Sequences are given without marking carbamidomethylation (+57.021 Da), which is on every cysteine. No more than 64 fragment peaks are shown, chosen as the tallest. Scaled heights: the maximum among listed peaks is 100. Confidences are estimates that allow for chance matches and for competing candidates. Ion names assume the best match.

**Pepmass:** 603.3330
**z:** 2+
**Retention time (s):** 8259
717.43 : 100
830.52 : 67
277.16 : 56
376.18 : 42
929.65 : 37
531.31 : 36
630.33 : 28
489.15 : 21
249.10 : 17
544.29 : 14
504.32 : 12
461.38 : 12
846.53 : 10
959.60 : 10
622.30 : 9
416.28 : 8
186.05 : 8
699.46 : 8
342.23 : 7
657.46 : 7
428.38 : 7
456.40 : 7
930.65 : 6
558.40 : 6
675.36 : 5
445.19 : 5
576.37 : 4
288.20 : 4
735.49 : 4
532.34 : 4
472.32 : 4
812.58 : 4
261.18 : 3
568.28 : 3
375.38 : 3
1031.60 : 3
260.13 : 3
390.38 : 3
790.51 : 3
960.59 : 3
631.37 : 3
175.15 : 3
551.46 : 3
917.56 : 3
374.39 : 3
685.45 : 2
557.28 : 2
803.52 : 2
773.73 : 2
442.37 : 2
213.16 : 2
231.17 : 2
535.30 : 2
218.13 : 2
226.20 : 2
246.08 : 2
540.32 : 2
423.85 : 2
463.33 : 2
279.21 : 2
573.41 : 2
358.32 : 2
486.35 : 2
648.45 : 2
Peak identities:
175.15: y1 +R
288.20: y2 +L
416.28: y3 +Q
531.31: y4 +D
630.33: y5 +V
717.43: y6 +S
830.52: y7 +L
929.65: y8 +V
277.16: b2 +FE
376.18: b3 +V
489.15: b4 +L
576.37: b5 +S
675.36: b6 +V
790.51: b7 +D
1031.60: b9 +QL
699.46: y6-H2O
812.58: y7-H2O
558.40: b5-H2O
657.46: b6-H2O
249.10: a2
461.38: a4
532.34: y4 13C
631.37: y5 13C
930.65: y8 13C
Best hit: FEVLSVDQLR (99%)
PTMs: none
Elemental formula: C54H88N14O17
Error: +5.2 ppm
Backbone bonds with an ion: 8 of 9
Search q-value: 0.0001
Precursor neutral mass: 1204.651 Da
Order not shown by the fragments: F1-E2

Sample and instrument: The origin of the sample is Leishmania donovani. The sample: strain: HU3; material: promastigote cells; time: mid-logarithmic growth phase; medium: RPMI with 10% fetal bovine serum and hemin. Enzymatic digestion was performed using trypsin. Recorded on LTQ Orbitrap Velos. Fragment masses are of low resolution, good to about 0.5 m/z.